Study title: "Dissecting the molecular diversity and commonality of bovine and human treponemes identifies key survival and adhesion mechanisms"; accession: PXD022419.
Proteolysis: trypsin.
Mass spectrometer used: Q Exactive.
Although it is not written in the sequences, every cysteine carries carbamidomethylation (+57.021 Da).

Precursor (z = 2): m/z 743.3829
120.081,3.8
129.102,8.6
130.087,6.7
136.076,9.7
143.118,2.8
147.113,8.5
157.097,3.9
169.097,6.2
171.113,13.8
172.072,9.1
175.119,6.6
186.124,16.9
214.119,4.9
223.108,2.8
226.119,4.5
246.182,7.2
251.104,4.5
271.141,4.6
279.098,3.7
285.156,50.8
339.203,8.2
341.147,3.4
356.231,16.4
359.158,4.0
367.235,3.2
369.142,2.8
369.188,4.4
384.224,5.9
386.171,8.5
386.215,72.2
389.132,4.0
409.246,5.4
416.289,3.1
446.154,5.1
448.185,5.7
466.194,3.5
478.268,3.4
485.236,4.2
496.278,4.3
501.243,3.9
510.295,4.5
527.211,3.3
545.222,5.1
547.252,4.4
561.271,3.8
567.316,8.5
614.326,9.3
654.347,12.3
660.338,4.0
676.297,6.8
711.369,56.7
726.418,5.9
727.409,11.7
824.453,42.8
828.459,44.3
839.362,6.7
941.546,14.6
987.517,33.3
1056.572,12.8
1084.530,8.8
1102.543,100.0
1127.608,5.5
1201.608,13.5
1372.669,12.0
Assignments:
175.119 → y1 +R
386.215 → y3 +PN
501.243 → y4 +D
614.326 → y5 +I
727.409 → y6 +I
828.459 → y7 +T
941.546 → y8 +I
1056.572 → y9 +D
1127.608 → y10 +A
157.097 → b2 +VG
359.158 → b4 +SD
545.222 → b6 +AD
369.188 → y3-NH3
226.119 → b3-H2O
341.147 → b4-H2O
527.211 → b6-H2O
129.102 → a2
389.132 → internal-SDAD
Matches: {"VGSDADITIIDPNR": "very high"}
Molecular formula: C62H104N18O24
Calculated mass: 1484.7471 Da
Mass error: +2.8 ppm
Backbone bonds with an ion: 10 of 13
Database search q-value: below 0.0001
Protein match: D-stereospecific phenylhydantoinase (hyuA, A0A0B7GRA5)
Neutral mass: 1484.751 Da
Order not shown by the fragments: V1-G2, S3-D4, P12-N13
Further peaks fit a co-eluting peptide: IGNVNYLGSGTYVK (2+, m/z 742.89): y1 147.113, b2 171.113, y2 246.182, b3 285.156, b4 384.224, y3 409.246, y4 510.295, y5 567.316, y6 654.347, y7 711.369, y8 824.453, y9 987.517